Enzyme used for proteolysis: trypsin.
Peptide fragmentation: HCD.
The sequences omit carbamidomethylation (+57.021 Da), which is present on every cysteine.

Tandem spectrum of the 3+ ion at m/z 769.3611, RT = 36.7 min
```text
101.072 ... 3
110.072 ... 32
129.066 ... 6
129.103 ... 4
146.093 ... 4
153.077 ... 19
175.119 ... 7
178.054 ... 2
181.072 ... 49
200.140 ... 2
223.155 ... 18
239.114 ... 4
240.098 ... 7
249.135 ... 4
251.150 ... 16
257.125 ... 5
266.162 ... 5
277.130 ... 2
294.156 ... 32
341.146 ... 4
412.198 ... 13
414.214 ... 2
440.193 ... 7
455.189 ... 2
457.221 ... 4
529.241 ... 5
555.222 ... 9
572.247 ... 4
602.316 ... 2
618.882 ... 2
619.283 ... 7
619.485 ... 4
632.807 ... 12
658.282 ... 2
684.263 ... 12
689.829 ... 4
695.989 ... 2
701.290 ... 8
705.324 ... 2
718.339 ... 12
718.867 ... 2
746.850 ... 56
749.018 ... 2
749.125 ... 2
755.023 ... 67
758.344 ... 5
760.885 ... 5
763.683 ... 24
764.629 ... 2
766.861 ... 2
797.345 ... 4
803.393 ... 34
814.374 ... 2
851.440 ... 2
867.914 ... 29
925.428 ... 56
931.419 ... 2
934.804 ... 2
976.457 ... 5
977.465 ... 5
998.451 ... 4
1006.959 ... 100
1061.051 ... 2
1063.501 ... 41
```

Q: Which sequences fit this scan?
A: (+43.01)-HIYDELGGNPGSTSAATCTRR (0.99)

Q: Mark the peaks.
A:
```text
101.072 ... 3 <?>
110.072 ... 32 <imm H>
129.066 ... 6 <?>
129.103 ... 4 <?>
146.093 ... 4 <?>
153.077 ... 19 <a1>
175.119 ... 7 <y1>
178.054 ... 2 <?>
181.072 ... 49 <b1>
200.140 ... 2 <?>
223.155 ... 18 <?>
239.114 ... 4 <?>
240.098 ... 7 <?>
249.135 ... 4 <?>
251.150 ... 16 <?>
257.125 ... 5 <?>
266.162 ... 5 <a2>
277.130 ... 2 <?>
294.156 ... 32 <b2>
341.146 ... 4 <?>
412.198 ... 13 <?>
414.214 ... 2 <?>
440.193 ... 7 <?>
455.189 ... 2 <?>
457.221 ... 4 <b3>
529.241 ... 5 <?>
555.222 ... 9 <?>
572.247 ... 4 <b4>
602.316 ... 2 <?>
618.882 ... 2 <?>
619.283 ... 7 <?>
619.485 ... 4 <?>
632.807 ... 12 <y12 2+>
658.282 ... 2 <?>
684.263 ... 12 <?>
689.829 ... 4 <y13 2+>
695.989 ... 2 <?>
701.290 ... 8 <b5>
705.324 ... 2 <?>
718.339 ... 12 <y14 2+>
718.867 ... 2 <?>
746.850 ... 56 <y15 2+>
749.018 ... 2 <?>
749.125 ... 2 <?>
755.023 ... 67 <?>
758.344 ... 5 <?>
760.885 ... 5 <?>
763.683 ... 24 <parent-NH3 3+>
764.629 ... 2 <?>
766.861 ... 2 <?>
797.345 ... 4 <?>
803.393 ... 34 <y16 2+>
814.374 ... 2 <b6>
851.440 ... 2 <?>
867.914 ... 29 <y17 2+>
925.428 ... 56 <y18 2+>
931.419 ... 2 <?>
934.804 ... 2 <?>
976.457 ... 5 <?>
977.465 ... 5 <?>
998.451 ... 4 <y19-NH3 2+>
1006.959 ... 100 <y19 2+>
1061.051 ... 2 <?>
1063.501 ... 41 <y20 2+>
```

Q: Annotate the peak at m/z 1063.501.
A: The peak at m/z 1063.501 comes from y20 2+, that is, the last 20 residues (IYDELGGNPGSTSAATCTRR), charge 2+.

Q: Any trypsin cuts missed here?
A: Yes; the enzyme missed 1, after R20.

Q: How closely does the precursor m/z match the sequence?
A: The calculated m/z equals 769.3575; accordingly, the error equals +4.7 ppm.

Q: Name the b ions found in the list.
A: b1, b2, b3, b4, b5 and b6.